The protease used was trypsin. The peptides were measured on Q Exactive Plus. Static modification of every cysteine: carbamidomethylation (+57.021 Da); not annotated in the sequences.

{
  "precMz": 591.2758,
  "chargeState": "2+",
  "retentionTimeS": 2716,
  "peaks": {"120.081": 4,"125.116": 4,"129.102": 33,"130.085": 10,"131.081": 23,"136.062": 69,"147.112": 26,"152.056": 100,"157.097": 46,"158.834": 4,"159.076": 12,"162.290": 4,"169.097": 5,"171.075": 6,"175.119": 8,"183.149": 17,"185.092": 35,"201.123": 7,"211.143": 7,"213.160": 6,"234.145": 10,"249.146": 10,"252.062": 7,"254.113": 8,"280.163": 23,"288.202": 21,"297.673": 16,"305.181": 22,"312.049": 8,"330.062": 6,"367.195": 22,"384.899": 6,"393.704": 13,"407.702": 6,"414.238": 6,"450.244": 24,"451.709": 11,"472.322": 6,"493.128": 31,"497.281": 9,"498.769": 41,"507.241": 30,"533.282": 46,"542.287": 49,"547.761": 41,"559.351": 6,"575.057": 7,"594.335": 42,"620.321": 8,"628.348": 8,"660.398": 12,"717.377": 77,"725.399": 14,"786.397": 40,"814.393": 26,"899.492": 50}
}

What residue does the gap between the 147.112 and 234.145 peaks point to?
The spacing of 87.033 matches serine (S), whose residue mass is 87.032.

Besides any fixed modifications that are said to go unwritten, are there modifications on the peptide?
Yes, the peptide carries phosphorylation on S4.

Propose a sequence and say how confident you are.
SPIS(ph)PLSDASK
Confidence: high
Next best: none close

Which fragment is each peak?
129.10 y_1-H2O; 130.09 y_1-NH3; 131.08 int. AS-CO; 147.11 y_1; 157.10 a_2; 159.08 int. AS; 183.15 int. PI-CO; 185.09 b_2; 201.12 int. LS; 211.14 int. PI; 234.15 y_2; 280.16 b_3-H2O; 305.18 y_3; 367.20 b_4-H3PO4; 393.70 y_8-H3PO4++; 450.24 y_9-H3PO4++; 498.77 y_10-H3PO4++; 507.24 y_5; 542.29 parent-H3PO4++; 547.76 y_10++; 620.32 y_6; 717.38 y_7; 786.40 y_8-H3PO4; 899.49 y_9-H3PO4

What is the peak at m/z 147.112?
The peak at m/z 147.112 is the ion y_1, which here means the last residue (K), charge 1+.